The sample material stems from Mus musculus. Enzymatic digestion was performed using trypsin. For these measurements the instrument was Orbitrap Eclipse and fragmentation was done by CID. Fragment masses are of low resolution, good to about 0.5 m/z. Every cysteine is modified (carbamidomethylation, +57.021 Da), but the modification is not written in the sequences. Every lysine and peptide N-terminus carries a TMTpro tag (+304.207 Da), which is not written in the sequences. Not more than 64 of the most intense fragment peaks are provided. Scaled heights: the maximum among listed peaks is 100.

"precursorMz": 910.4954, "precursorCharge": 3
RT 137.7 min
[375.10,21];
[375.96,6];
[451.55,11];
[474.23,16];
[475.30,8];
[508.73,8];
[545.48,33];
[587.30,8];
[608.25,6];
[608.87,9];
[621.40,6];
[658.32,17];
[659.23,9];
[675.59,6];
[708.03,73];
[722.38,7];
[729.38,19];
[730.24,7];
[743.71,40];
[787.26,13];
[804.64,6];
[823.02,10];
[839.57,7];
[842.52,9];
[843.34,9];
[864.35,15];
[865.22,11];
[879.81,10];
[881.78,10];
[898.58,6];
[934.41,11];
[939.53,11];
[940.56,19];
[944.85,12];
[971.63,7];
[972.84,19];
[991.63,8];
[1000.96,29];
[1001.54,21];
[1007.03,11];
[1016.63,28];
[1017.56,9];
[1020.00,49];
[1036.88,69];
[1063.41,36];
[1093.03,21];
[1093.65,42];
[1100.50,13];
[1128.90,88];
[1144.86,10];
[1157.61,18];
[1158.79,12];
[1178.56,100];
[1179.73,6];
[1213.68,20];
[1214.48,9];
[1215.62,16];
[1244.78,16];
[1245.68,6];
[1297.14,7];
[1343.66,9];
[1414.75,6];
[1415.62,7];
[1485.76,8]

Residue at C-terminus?
R = arginine.

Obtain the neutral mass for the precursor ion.
By the relation M = (m/z − 1.00728) × 3, M is 2728.464 Da.

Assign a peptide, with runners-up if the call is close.
#1 ELQELVQAQAASGEELALAVAER: firm, 99%

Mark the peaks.
* 1178.56 = b20^2
* 1128.90 = b19^2
* 708.03 = b10^2
* 1036.88 = b17^2
* 743.71 = b11^2
* 545.48 = y5
* 1000.96 = b16^2
* 1016.63 = b6
* 1093.03 = b18^2
* 375.10 = y3
* 1213.68 = b21^2
* 729.38 = y7
* 1157.61 = y11
* 474.23 = y4
* 1215.62 = b8
* 787.26 = b12^2 or b4-NH3
* 1100.50 = y10
* 1158.79 = y11 13C
* 944.85 = b15^2
* 879.81 = b14^2
* 1017.56 = b6 13C
* 842.52 = y8
* 1343.66 = b9
* 508.73 = b6^2
* 1485.76 = b11
* 971.63 = y9
* 730.24 = y7 13C
* 1415.62 = b10 13C
* 375.96 = y3 13C
* 1414.75 = b10

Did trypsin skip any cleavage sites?
The peptide contains none.

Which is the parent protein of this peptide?
Retinaldehyde-binding protein 1 (Rlbp1, Q9Z275), residues 65 to 87.